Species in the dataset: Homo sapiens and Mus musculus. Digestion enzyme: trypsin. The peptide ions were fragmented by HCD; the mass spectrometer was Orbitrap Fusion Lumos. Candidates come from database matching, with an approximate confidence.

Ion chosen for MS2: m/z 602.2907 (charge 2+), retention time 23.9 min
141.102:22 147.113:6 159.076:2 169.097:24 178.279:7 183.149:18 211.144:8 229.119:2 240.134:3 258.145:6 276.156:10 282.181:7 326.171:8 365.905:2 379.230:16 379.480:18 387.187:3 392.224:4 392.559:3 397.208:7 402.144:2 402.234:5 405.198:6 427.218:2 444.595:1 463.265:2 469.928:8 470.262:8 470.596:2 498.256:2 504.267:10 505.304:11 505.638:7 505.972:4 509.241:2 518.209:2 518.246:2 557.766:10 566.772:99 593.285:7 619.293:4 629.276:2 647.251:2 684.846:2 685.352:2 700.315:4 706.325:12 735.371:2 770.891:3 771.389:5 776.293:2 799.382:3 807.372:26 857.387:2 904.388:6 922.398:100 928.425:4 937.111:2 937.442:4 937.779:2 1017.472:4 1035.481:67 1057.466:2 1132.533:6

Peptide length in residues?
Number of residues: 11.

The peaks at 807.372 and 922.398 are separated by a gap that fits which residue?
The gap equals 115.026 and corresponds to aspartate (D), which has a residue mass of 115.027.

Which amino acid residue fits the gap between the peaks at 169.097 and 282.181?
With a residue mass of 113.084, leucine or isoleucine (L/I) matches the gap of 113.084.

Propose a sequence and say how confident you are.
APIDTSDVEEK [firm, 99%]

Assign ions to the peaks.
141.10 a2 | 147.11 y1 | 169.10 b2 | 183.15 internal PI-CO | 211.14 internal PI | 229.12 internal ID | 258.15 y2-H2O | 276.16 y2 | 282.18 b3 | 326.17 internal PID | 387.19 y3-H2O | 397.21 b4 | 405.20 y3 | 427.22 internal PIDT | 470.26 a5 | 498.26 b5 | 504.27 y4 | 509.24 y9-H2O^2 | 518.25 y9^2 | 557.77 y10-H2O^2 | 566.77 y10^2 | 593.29 prec-H2O^2 | 619.29 y5 | 629.28 internal PIDTSD | 700.32 b7 | 706.33 y6 | 771.39 a8 | 799.38 b8 | 807.37 y7 | 904.39 y8-H2O | 922.40 y8 | 928.43 b9 | 1017.47 y9-H2O | 1035.48 y9 | 1057.47 b10 | 1132.53 y10

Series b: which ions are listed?
b2, b3, b4, b5, b7, b8, b9 and b10.

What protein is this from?
Exosome complex component RRP45 (EXOSC9, Q06265, Homo sapiens), residues 301 to 311.

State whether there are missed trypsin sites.
Count: 0.

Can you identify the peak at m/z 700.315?
m/z 700.315 = b7; the first 7 residues (APIDTSD), charge 1+.